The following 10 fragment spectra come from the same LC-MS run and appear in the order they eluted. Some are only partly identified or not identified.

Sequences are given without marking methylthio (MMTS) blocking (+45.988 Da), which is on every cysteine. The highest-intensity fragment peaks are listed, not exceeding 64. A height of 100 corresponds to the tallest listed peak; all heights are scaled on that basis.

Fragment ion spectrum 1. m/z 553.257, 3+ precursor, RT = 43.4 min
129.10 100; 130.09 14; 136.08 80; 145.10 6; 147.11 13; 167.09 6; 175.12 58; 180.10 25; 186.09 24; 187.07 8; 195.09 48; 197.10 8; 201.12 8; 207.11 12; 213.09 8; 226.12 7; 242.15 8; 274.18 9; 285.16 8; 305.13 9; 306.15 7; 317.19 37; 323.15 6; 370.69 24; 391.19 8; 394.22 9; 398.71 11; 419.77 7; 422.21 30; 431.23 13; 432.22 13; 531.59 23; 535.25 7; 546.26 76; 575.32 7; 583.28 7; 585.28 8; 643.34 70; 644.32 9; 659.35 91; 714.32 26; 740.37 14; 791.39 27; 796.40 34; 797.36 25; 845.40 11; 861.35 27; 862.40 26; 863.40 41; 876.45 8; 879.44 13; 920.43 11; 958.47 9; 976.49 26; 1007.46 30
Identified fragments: y1 = 175.12, y3 = 317.19, y4 = 432.22, y5 = 546.26, y6 = 659.35, y7 = 796.40, y7^2 = 398.71, b2 = 195.09, b3 = 323.15, b4 = 422.21, b5 = 585.28, b6 = 714.32, b7 = 861.35, y8-CH4SO = 879.44, b3-H2O = 305.13, b7-CH4SO = 797.36, a2 = 167.09, a4 = 394.22, prec-CH4SO^3 = 531.59, GQ internal = 186.09, DA internal = 187.07, QVY internal = 391.19, imm. Y = 136.08
Candidate: HGQVYEM[+15.9949]HLNDAAR with an M+1 precursor
Posterior probability: 99%
Alternative assignments: none

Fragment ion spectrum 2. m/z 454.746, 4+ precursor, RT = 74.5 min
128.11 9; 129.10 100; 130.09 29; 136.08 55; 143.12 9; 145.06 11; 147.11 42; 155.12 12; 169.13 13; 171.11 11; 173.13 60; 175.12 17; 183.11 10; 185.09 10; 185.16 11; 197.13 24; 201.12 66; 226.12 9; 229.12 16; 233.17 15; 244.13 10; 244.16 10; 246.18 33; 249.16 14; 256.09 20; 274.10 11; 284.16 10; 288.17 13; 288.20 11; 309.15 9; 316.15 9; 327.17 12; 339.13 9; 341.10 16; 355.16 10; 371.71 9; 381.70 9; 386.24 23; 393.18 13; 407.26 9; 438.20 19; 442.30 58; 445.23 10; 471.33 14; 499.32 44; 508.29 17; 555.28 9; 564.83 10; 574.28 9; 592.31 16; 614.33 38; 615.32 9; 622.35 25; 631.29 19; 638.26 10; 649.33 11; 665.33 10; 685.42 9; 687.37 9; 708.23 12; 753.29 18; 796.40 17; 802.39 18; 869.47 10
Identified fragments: y1 = 147.11, y2 = 246.18, y3^2 = 173.13, y4 = 442.30, y6 = 685.42, y7^2 = 407.26, y9^2 = 508.29, y10^2 = 564.83, y11^2 = 622.35, b3 = 274.10, y1-H2O = 129.10, y1-NH3 = 130.09, b3-H2O = 256.09, b4-H2O = 355.16, b6-H2O = 555.28, a2 = 145.06, TVD internal = 316.15
Candidate: N[+0.9840]GTVTVDLSDKKDPVVK
Posterior probability: 98%
Alternative assignments: none

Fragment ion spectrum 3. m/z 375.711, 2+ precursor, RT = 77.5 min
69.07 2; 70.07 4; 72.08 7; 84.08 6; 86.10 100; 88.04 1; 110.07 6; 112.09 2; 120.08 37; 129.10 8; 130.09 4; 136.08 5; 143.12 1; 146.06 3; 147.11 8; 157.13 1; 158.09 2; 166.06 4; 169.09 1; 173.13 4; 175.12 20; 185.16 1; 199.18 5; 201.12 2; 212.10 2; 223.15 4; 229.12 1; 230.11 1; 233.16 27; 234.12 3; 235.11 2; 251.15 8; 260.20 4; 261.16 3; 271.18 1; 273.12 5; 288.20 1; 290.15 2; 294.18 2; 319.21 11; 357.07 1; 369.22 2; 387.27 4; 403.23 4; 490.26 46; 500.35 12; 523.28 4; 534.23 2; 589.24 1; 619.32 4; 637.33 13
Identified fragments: y1 = 147.11, y3 = 261.16, y6 = 637.33, b3 = 403.23, b4 = 490.26, y1-H2O = 129.10, y1-NH3 = 130.09, y6-H2O = 619.32, a2 = 185.16, imm. V = 72.08, imm. K-NH3 = 84.08, imm. L/I = 86.10
Candidate: LVW[+3.9949]SGGK
Posterior probability: 75%
Alternative assignments: none

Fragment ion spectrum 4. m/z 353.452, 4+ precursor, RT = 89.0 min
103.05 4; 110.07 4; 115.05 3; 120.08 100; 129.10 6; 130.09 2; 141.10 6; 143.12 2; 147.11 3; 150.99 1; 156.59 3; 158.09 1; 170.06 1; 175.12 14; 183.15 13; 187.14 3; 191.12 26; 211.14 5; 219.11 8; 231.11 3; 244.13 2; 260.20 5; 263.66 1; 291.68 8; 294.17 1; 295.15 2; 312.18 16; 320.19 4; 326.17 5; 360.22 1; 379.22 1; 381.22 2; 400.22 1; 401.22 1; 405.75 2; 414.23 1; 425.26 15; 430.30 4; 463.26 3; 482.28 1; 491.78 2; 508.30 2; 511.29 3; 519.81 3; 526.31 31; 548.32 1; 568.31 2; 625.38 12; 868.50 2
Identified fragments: y1 = 175.12, y2 = 312.18, y2^2 = 156.59, y3 = 425.26, y4 = 526.31, y4^2 = 263.66, y5 = 625.38, y7^2 = 491.78, y8^2 = 548.32, b2 = 219.11, y1-NH3 = 158.09, y2-H2O = 294.17, y2-NH3 = 295.15, y4-H2O = 508.30, a2 = 191.12, PL-CO internal = 183.15, PL internal = 211.14, PLD internal = 326.17, PLDK[+114.0429] internal = 568.31, imm. H = 110.07, imm. F = 120.08
Candidate: FAPLDK[+114.0429]VTLHR
Posterior probability: 85%
Alternative assignments: none

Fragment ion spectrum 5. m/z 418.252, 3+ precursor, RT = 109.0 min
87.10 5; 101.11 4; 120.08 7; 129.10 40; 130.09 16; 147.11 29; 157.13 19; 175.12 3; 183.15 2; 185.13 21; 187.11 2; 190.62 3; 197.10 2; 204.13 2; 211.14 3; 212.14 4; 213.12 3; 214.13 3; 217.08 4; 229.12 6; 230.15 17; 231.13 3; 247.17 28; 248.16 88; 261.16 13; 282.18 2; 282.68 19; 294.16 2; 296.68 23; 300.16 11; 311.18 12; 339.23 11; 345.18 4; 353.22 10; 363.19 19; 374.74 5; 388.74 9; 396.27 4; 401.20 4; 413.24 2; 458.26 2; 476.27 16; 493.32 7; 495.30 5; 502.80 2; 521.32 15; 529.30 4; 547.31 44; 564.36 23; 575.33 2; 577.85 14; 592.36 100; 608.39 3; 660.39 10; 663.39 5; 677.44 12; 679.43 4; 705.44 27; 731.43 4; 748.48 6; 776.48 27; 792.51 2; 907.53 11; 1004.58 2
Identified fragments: no assignments
Candidate: unassigned

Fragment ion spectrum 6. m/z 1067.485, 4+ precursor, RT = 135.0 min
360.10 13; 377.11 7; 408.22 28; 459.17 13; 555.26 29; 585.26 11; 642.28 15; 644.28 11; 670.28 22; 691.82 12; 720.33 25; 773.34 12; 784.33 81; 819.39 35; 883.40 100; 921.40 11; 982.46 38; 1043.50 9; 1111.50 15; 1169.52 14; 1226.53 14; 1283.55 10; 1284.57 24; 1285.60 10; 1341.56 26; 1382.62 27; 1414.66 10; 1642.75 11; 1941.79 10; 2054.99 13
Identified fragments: y4 = 408.22, y5 = 555.26, y6 = 670.28, y7 = 784.33, y8 = 883.40, y9 = 982.46, y10 = 1111.50, y11 = 1226.53, y12 = 1341.56, b11 = 1169.52, b11^2 = 585.26, b12 = 1283.55, b12^2 = 642.28, b13 = 1382.62, b13^2 = 691.82, b30^2 = 1642.75, y7-CH4SO = 720.33, y8-CH4SO = 819.39, DDE internal = 360.10, NDM[+15.9949] internal = 377.11, EVDD internal = 459.17
Candidate: ISESTHNTNNANVTSADALIKEQEEEVDDEVVNDM[+15.9949]FGGK with an M+1 precursor
Posterior probability: 80%
Alternative assignments: ISESTHNTNNANVTSADALIKEQ[+0.9840]EEEVDDEVVNDM[+15.9949]FGGK - 10%
A deamidated peptide is hard to tell from a heavier isotope of the unmodified one.

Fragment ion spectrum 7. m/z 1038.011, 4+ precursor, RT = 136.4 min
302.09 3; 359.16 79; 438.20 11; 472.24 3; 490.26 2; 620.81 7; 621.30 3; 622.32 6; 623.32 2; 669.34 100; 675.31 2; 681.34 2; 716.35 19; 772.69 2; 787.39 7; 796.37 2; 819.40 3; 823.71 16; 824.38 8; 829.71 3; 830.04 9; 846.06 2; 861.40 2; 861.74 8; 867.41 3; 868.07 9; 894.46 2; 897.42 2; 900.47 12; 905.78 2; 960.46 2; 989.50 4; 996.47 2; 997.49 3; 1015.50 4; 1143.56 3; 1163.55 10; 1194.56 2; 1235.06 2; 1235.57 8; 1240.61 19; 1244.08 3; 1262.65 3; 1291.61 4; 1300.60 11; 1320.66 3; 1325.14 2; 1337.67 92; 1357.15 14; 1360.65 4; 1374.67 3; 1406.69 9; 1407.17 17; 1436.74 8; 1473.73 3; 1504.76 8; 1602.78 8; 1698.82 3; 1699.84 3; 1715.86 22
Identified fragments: y4 = 490.26, y6 = 716.35, y7 = 787.39, y8 = 900.47, y9 = 1015.50, y10 = 1143.56, y11 = 1240.61, y11^2 = 620.81, y12 = 1337.67, y12^2 = 669.34, y13 = 1436.74, b3 = 302.09, b8 = 897.42, b9 = 996.47, b12^2 = 675.31, b24^2 = 1244.08, b24^3 = 829.71, b25^2 = 1300.60, b25^3 = 867.41, b26^2 = 1357.15, b27^2 = 1406.69, y9-H2O = 997.49, y12-NH3 = 1320.66, b11-H2O = 1194.56, b24-H2O^2 = 1235.06, b25-H2O^2 = 1291.61, PPQD internal = 438.20
Candidate: N[+0.9840]GELVM[+15.9949]HVVSEHVENAGVHSGDATLIVPPQDLAPETVDR
Posterior probability: 80%
Alternative assignments: none

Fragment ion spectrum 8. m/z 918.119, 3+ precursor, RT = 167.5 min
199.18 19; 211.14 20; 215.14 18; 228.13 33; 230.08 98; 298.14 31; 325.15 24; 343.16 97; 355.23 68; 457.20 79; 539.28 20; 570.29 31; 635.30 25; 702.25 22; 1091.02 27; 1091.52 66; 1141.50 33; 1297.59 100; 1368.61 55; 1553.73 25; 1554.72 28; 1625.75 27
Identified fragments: y5 = 702.25, y19^2 = 1091.02, b2 = 230.08, b3 = 343.16, b4 = 457.20, b5 = 570.29, b3-H2O = 325.15, LP internal = 211.14, TI internal = 215.14, IN internal = 228.13, QLI internal = 355.23, y19^2+i = 1091.52
Candidate: NDINLPGSTTIAFQLINHVCENYK with an M+2 precursor
Posterior probability: 80%
Alternative assignments: NDINLPGSTTIAFQLIN[+0.9840]HVCENYK with an M+1 precursor - 5%
A deamidated peptide is hard to tell from a heavier isotope of the unmodified one.

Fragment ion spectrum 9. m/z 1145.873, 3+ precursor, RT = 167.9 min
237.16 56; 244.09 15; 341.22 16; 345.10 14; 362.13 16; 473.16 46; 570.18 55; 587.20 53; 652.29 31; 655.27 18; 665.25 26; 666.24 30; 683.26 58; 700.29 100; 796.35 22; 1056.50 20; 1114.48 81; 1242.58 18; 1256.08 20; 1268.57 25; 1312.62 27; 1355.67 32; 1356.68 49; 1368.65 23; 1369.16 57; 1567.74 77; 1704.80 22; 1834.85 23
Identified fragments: y7 = 652.29, y11 = 1114.48, y12 = 1242.58, y13 = 1355.67, y15 = 1567.74, y16 = 1704.80, y25^2 = 1368.65, b3 = 345.10, b4 = 473.16, b5 = 587.20, b6 = 700.29, b5-NH3 = 570.18, b6-NH3 = 683.26, b7-NH3 = 796.35, DQ internal = 244.09, NLI internal = 341.22, PMAYSN[+0.9840] internal = 665.25, y13+i = 1356.68, y25^2+i = 1369.16
Candidate: NDDQNLIIETFEAVEHPDIKPMAYSN[+0.9840]GGFGL
Posterior probability: 80%
Alternative assignments: none

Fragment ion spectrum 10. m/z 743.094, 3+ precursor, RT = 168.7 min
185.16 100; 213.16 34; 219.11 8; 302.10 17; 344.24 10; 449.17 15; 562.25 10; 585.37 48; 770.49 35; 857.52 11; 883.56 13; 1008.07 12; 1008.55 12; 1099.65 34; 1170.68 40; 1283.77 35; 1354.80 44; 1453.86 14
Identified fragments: y5 = 585.37, y7 = 770.49, y8 = 883.56, y10 = 1099.65, y11 = 1170.68, y12 = 1283.77, y13 = 1354.80, y14 = 1453.86, y16^2 = 857.52, y19^2 = 1008.07, b2 = 213.16, a2 = 185.16, N[+0.9840]GE internal = 302.10, N[+0.9840]GEF internal = 449.17
Candidate: VIN[+0.9840]GEFLVALAESIGKPSLIR
Posterior probability: 90%
Alternative assignments: none

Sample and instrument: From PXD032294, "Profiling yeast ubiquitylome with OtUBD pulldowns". The biological source of the sample is Saccharomyces cerevisiae. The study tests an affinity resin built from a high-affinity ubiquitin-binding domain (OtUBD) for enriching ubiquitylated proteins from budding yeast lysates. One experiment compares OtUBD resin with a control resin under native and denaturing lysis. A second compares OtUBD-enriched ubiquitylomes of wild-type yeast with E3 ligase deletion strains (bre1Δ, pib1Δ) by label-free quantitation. The protein sample was treated with trypsin for digestion. The instrument used was Q Exactive.